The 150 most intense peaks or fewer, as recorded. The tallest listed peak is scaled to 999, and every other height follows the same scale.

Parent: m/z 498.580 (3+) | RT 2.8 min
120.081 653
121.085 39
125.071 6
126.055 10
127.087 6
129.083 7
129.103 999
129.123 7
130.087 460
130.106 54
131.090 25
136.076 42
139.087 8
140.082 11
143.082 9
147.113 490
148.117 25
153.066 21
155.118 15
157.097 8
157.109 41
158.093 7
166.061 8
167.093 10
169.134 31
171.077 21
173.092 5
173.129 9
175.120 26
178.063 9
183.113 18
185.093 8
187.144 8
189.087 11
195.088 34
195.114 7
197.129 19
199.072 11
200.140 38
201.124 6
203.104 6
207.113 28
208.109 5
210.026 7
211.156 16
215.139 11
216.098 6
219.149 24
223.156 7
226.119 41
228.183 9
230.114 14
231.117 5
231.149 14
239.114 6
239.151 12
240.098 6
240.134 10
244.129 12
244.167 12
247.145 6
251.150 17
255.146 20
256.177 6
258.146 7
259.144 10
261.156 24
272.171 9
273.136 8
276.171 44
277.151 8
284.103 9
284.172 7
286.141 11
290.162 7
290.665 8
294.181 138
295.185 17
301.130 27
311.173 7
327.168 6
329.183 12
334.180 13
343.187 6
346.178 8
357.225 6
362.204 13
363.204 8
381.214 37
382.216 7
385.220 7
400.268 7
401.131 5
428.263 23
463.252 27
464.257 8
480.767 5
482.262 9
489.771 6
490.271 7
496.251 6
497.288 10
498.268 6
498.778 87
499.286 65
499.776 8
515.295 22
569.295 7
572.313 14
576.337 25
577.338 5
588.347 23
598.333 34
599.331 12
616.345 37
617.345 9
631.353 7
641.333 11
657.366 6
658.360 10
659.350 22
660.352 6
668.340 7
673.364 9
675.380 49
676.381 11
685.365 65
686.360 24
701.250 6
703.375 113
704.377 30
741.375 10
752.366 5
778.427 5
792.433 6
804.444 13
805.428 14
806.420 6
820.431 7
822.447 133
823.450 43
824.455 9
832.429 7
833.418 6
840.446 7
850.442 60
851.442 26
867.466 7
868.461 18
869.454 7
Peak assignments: 147.11 -> y1+; 261.16 -> y2+; 362.20 -> y3+; 463.25 -> y4+; 576.34 -> y5+; 496.25 -> y8++; 200.14 -> b2+; 329.18 -> b3+; 129.10 -> y1-H2O+; 130.09 -> y1-NH3+; 244.13 -> y2-NH3+; 173.09 -> y3-NH3++; 183.11 -> b2-NH3+; 311.17 -> b3-H2O+; 301.13 -> b6-NH3++; 136.08 -> imm. Y; 130.11 -> y1-H2O+ isotope; 131.09 -> y1-NH3+ isotope; 148.12 -> y1+ isotope; 464.26 -> y4+ isotope; 577.34 -> y5+ isotope
Top hit: AKESSDYHLTTNK
Match confidence: confident, 99%
Theoretical neutral mass: 1492.7158 Da
Explained intensity: 44%
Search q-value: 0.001
Precursor neutral mass: 1492.718 Da
Likely co-fragmented peptide: RVTASTSFK (2+, m/z 498.78): 256.18 -> b2+; 294.18 -> y2+; 357.23 -> b3+; 381.21 -> y3+; 428.26 -> b4+; 482.26 -> y4+; 515.30 -> b5+; 569.30 -> y5+; 616.35 -> b6+; 703.38 -> b7+; 741.38 -> y7+; 840.45 -> y8+; 850.44 -> b8+

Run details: Organisms in this study: Aeromonas bestiarum and Aeromonas rivuli. Experimental condition: strain: DSM 13956; material: culture supernatant (secretome); medium: M9 minimal medium with amorphous chitin 0.5 g/L. Cleaved with trypsin. Acquired on Q Exactive HF with HCD.